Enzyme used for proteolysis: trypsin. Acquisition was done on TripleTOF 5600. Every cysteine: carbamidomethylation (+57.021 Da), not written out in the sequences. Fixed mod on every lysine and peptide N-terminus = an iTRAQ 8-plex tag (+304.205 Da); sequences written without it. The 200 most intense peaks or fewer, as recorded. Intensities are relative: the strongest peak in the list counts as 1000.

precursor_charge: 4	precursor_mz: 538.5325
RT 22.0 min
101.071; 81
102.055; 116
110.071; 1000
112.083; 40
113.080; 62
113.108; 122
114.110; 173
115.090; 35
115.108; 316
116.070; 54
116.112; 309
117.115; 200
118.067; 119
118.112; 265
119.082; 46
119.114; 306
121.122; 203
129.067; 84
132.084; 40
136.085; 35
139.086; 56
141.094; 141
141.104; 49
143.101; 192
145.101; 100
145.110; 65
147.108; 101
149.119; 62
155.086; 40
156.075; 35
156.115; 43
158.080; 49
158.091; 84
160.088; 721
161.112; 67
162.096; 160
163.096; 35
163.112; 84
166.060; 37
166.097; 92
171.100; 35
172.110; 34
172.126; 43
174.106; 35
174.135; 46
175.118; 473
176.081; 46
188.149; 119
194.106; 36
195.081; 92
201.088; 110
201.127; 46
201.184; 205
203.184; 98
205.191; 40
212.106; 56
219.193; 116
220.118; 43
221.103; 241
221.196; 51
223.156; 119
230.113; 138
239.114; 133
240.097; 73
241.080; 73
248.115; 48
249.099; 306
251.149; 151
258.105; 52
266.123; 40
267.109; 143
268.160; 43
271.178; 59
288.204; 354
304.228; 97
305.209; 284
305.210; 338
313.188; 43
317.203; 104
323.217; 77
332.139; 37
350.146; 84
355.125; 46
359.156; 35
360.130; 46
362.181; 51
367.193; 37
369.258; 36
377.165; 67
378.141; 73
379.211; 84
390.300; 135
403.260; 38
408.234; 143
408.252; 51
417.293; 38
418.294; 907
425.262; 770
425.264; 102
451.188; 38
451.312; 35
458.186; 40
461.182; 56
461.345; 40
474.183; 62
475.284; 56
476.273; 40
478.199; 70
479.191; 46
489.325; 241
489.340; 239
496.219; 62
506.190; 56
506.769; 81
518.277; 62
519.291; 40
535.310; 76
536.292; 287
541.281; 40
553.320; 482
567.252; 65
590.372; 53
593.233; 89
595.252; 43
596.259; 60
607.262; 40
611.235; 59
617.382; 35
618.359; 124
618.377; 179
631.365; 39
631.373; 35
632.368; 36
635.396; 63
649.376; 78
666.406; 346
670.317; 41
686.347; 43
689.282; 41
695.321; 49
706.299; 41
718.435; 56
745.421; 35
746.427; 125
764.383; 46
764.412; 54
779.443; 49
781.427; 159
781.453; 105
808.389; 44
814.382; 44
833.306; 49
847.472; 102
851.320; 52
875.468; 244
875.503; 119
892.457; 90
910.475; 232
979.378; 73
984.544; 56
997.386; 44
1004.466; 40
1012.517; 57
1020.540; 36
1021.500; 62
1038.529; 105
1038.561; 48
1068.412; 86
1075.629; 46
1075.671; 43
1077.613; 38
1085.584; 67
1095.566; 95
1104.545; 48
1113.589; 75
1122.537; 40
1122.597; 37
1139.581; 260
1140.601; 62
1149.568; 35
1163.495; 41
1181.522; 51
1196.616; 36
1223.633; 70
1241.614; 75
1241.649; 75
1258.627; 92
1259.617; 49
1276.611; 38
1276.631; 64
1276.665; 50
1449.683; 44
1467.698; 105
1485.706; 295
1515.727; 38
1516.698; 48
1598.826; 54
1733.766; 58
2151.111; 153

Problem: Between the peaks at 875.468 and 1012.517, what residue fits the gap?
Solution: The gap amounts to 137.049; the matching residue is histidine (H) at residue mass 137.059.

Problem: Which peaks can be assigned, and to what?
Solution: y1 (175.118) | y2 (288.204) | y3 (425.262) | y4 (553.320) | y5 (666.406) | y6 (781.427) | y7 (910.475) | y8 (1038.529) | y9 (1139.581) | y10 (1276.631) | b1 (418.294) | b2 (489.340) | b3 (618.377) | b4 (746.427) | b5 (875.468) | b6 (1012.517) | b6^2 (506.769) | b7 (1113.589) | b8 (1241.649) | b10 (1485.706) | y1-NH3 (158.091) | y2-NH3 (271.178) | y3-NH3 (408.234) | y4-H2O (535.310) | y4-NH3 (536.292) | y5-NH3 (649.376) | y6-NH3 (764.412) | y7-H2O (892.457) | y8-H2O (1020.540) | y8-NH3 (1021.500) | y9-NH3 (1122.537) | y10-H2O (1258.627) | y12-H2O (1515.727) | y12-NH3 (1516.698) | b7-H2O (1095.566) | b8-H2O (1223.633) | b10-H2O (1467.698) | a1 (390.300) | a2 (461.345) | a3 (590.372) | a4 (718.435) | a6 (984.544) | a7 (1085.584) | precursor (2151.111) | internal AE (201.088) | internal HT-H2O (221.103) | internal HL-CO (223.156) | internal TQ (230.113) | internal HT (239.114) | internal EH-H2O (249.099) | internal HL (251.149) | internal QH (266.123) | internal EH (267.109) | internal TQE (359.156) | internal AEQE (458.186) | internal TQED (474.183) | imm. Q (101.071) | imm. E (102.055) | imm. H (110.071) | intact tag (305.210) | tag reporter (113.108) | tag reporter (114.110) | tag reporter (115.108) | tag reporter (116.112) | tag reporter (117.115) | tag reporter (118.112) | tag reporter (119.114) | tag reporter (121.122)

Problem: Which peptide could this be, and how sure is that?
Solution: IAEQEHTQEDLQHLR 0.99

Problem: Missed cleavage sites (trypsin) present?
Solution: Missed cleavages: none.

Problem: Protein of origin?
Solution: Microtubule-actin cross-linking factor 1, isoforms 1/2/3/4 (Macf1, Q9QXZ0), residues 1091 to 1105.

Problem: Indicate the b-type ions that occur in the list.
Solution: b1, b2, b3, b4, b5, b6, b7, b8 and b10.